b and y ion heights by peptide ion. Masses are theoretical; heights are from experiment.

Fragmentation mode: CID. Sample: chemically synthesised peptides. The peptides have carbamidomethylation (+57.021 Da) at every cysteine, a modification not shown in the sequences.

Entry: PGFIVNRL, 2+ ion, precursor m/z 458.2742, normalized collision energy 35
155.081 [220] (b2)
288.203 [40] (y2)
302.150 [430] (b3)
381.237 [40] (y6^2+)
392.727 [290] (b7^2+)
402.246 [570] (y3)
415.234 [300] (b4)
501.314 [1000] (y4)
514.302 [120] (b5)
614.398 [570] (y5)
761.467 [330] (y6)
784.446 [20] (b7)
818.488 [300] (y7)

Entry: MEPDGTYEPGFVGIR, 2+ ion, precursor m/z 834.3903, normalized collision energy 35
345.224 [20] (y3)
444.293 [20] (y4)
631.239 [20] (b6)
704.349 [1000] (y13^2+)
745.436 [220] (y7)
768.870 [20] (y14^2+)
794.303 [30] (b7)
874.478 [80] (y8)
923.345 [100] (b8)
1037.542 [90] (y9)
1138.589 [20] (y10)
1195.611 [40] (y11)
1224.488 [20] (b11)
1323.556 [20] (b12)
1407.690 [50] (y13)

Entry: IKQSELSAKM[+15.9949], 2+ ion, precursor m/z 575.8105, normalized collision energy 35
166.053 [35] (y1)
242.186 [302] (b2)
294.148 [140] (y2)
347.676 [23] (y6^2+)
365.185 [105] (y3)
370.245 [291] (b3)
429.240 [23] (b8^2+)
452.217 [395] (y4)
455.221 [47] (y8^2+)
457.277 [58] (b4)
493.287 [151] (b9^2+)
519.268 [628] (y9^2+)
565.301 [314] (y5)
586.320 [140] (b5)
694.344 [128] (y6)
699.404 [314] (b6)
781.376 [616] (y7)
786.436 [151] (b7)
857.473 [337] (b8)
909.435 [1000] (y8)
985.568 [593] (b9)

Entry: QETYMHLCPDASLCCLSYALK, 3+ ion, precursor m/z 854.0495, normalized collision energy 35
260.197 [30] (y2)
291.168 [10] (y5^2+)
331.234 [90] (y3)
359.156 [30] (b3)
395.663 [30] (b6^2+)
452.205 [30] (b7^2+)
494.297 [220] (y4)
507.741 [220] (y8^2+)
522.219 [10] (b4)
532.220 [30] (b8^2+)
564.283 [110] (y9^2+)
580.747 [50] (b9^2+)
581.329 [270] (y5)
607.799 [110] (y10^2+)
638.260 [40] (b10^2+)
643.318 [50] (y11^2+)
653.260 [30] (b5)
673.779 [100] (b11^2+)
694.413 [150] (y6)
700.831 [30] (y12^2+)
717.295 [230] (b12^2+)
749.357 [840] (y13^2+)
773.837 [170] (b13^2+)
790.319 [130] (b6)
829.373 [350] (y14^2+)
885.915 [180] (y15^2+)
903.403 [90] (b7)
933.868 [40] (b15^2+)
954.444 [160] (y16^2+)
990.410 [120] (b16^2+)
1014.475 [1000] (y8)
1019.964 [70] (y17^2+)
1033.926 [60] (b17^2+)
1063.434 [220] (b8)
1101.496 [60] (y18^2+)
1115.457 [60] (b18^2+)
1127.559 [240] (y9)
1150.976 [70] (b19^2+)
1152.020 [240] (y19^2+)
1160.486 [20] (b9)
1207.518 [230] (b20^2+)
1214.591 [330] (y10)
1216.541 [50] (y20^2+)
1275.513 [30] (b10)
1285.628 [210] (y11)
1346.550 [30] (b11)
1400.655 [50] (y12)
1433.582 [20] (b12)
1497.708 [180] (y13)
1546.667 [30] (b13)
1657.738 [60] (y14)

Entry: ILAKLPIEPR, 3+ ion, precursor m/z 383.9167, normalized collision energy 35
227.175 [120] (b2)
272.172 [30] (y2)
306.179 [10] (y5^2+)
318.726 [10] (b6^2+)
401.214 [20] (y3)
426.307 [10] (b4)
462.287 [1000] (y8^2+)
518.829 [200] (y9^2+)
611.351 [40] (y5)
724.435 [20] (y6)